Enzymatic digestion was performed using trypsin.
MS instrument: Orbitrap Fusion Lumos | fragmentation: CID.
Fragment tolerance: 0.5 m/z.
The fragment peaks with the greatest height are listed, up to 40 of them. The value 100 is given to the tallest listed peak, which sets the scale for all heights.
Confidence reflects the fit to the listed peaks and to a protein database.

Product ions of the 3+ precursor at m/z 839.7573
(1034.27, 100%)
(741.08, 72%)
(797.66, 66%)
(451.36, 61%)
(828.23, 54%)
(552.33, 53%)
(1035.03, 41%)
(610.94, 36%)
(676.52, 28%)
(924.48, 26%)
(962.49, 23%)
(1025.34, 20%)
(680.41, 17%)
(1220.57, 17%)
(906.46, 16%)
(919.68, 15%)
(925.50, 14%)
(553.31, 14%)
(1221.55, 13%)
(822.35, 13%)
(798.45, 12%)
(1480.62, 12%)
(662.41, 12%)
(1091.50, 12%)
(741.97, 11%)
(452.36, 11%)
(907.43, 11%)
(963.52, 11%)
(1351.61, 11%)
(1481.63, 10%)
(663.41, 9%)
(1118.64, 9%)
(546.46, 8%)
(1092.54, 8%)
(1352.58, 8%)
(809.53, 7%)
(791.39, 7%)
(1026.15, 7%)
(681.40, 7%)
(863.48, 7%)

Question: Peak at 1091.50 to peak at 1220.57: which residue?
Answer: The gap is 129.07, which matches glutamate (E), residue mass 129.04.

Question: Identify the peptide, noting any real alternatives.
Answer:
#1 (tmtpro)-TVNEDVEEMEIDEQTK(tmtpro) - 99%

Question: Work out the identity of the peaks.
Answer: 451.36 y1, 452.36 y1 13C, 546.46 b7^2, 552.33 y2, 553.31 y2 13C, 610.94 b8^2, 662.41 y3-H2O, 676.52 b9^2, 680.41 y3, 681.40 y3 13C, 741.08 b10^2, 791.39 y4-H2O, 797.66 b11^2, 809.53 y4, 828.23 y11^2, 863.48 b5, 906.46 y5-H2O, 919.68 b13^2, 924.48 y5, 925.50 y5 13C, 962.49 b6, 963.52 b6 13C, 1034.27 b15^2, 1091.50 b7, 1092.54 b7 13C, 1220.57 b8, 1221.55 b8 13C, 1351.61 b9, 1352.58 b9 13C, 1480.62 b10, 1481.63 b10 13C

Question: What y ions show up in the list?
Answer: y1, y2, y3, y4, y5 and y11.

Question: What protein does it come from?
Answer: Bromodomain adjacent to zinc finger domain protein 1A (BAZ1A, Q9NRL2), residues 1030 to 1045.

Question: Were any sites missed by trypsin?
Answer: No site was missed.

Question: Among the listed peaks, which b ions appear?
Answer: b5, b6, b7, b8, b9, b10, b11, b13 and b15.